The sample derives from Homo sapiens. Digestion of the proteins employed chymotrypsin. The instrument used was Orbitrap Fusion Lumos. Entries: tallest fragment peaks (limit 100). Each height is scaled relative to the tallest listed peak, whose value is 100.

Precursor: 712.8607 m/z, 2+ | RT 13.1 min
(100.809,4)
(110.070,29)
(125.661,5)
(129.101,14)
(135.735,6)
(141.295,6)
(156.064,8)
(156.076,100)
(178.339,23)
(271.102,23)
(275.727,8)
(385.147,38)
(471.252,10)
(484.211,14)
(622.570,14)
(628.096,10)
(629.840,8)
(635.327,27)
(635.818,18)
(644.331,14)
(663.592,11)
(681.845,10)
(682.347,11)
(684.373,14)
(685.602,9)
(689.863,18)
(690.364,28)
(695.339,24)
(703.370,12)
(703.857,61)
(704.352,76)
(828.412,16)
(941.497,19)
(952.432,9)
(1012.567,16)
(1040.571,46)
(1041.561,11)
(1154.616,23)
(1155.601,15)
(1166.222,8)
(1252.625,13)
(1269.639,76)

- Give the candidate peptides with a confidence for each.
  #1 KRTSPEELVNDH [99%]

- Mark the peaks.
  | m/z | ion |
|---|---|
| 110.070 | imm. H |
| 156.076 | y1 |
| 271.102 | y2 |
| 385.147 | y3 |
| 471.252 | b8++ |
| 484.211 | y4 |
| 635.327 | b11++ |
| 682.347 | b6-NH3 |
| 703.857 | p-H2O++ |
| 704.352 | p-NH3++ |
| 828.412 | b7 |
| 941.497 | b8 |
| 952.432 | y8 |
| 1012.567 | a9 |
| 1040.571 | b9 |
| 1154.616 | b10 |
| 1252.625 | b11-NH3 |
| 1269.639 | b11 |